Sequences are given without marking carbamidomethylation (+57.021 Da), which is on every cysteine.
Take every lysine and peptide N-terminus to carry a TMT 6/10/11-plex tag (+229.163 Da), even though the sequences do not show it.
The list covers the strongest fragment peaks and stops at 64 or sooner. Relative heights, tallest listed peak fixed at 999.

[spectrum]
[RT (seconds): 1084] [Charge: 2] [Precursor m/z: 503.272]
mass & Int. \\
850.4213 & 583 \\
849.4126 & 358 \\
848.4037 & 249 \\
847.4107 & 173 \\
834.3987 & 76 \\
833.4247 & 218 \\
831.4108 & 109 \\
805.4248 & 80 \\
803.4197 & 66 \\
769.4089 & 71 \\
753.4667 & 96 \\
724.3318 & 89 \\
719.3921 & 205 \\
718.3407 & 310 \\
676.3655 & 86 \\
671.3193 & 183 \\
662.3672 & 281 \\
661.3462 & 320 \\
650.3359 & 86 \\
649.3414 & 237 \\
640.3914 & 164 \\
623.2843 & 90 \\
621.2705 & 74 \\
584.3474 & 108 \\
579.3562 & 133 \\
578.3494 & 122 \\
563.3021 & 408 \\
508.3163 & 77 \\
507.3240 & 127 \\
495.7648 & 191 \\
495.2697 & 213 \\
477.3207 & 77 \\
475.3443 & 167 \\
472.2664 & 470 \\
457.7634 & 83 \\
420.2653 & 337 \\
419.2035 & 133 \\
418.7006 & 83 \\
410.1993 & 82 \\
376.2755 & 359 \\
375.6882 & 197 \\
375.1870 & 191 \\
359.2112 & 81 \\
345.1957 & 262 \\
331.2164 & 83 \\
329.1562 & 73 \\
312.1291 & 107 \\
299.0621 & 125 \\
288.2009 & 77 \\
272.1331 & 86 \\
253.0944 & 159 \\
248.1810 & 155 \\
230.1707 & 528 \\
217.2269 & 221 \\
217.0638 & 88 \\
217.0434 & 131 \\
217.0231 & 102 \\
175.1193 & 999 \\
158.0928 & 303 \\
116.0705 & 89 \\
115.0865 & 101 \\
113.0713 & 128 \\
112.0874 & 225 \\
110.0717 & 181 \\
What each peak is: y1 175.12; y2 288.20; y6 661.35; b1 345.20; b5 718.34; b6 831.41; y1-17 158.09; immonium R-17 112.09; intact tag 230.17
Shortlist:
* DVGCGLR | high
Modified residues: only the fixed ones
Monoisotopic mass: 1004.5276 Da
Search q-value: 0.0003
Measured neutral mass: 1004.529 Da

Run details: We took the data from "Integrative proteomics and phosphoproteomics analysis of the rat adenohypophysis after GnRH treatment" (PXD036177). Sample source (organism): Rattus norvegicus. Sample details: material: adenohypophysis; multiplexed conditions: negative control and GnRH (gonadorelin) treated. Proteolysis: trypsin. Setup: Q Exactive HF, HCD.